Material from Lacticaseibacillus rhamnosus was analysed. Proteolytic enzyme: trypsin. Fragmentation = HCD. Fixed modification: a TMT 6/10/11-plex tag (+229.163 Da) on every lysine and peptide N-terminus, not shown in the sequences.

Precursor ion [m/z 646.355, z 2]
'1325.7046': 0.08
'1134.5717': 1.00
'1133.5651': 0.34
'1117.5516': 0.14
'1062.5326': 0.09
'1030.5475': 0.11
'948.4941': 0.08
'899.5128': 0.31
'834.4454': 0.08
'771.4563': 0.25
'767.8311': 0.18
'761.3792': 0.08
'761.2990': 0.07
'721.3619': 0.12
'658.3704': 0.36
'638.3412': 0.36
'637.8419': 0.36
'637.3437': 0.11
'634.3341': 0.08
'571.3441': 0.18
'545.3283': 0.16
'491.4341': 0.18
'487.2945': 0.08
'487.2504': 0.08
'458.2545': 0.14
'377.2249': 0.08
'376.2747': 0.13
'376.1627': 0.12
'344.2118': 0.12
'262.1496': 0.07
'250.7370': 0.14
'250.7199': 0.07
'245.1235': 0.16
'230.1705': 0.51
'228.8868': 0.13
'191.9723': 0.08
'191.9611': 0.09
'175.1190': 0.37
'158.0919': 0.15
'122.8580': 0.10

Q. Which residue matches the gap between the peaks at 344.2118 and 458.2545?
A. The residue mass of asparagine (N) is 114.0429, which matches the gap of 114.0427.

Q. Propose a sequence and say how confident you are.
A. NNLSLQMSR
Confidence in the match: 99%
Alternative assignments: none

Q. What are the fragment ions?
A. 175.12 y1, 262.15 y2, 634.33 y5, 721.36 y6, 834.45 y7, 948.49 y8, 344.21 b1, 458.25 b2, 571.34 b3, 658.37 b4, 771.46 b5, 899.51 b6, 1030.55 b7, 158.09 y1-NH3, 245.12 y2-NH3, 376.16 y3-NH3, 637.34 prec-H2O^2, 637.84 prec-NH3^2, 230.17 intact tag, 638.34 prec-NH3^2 13C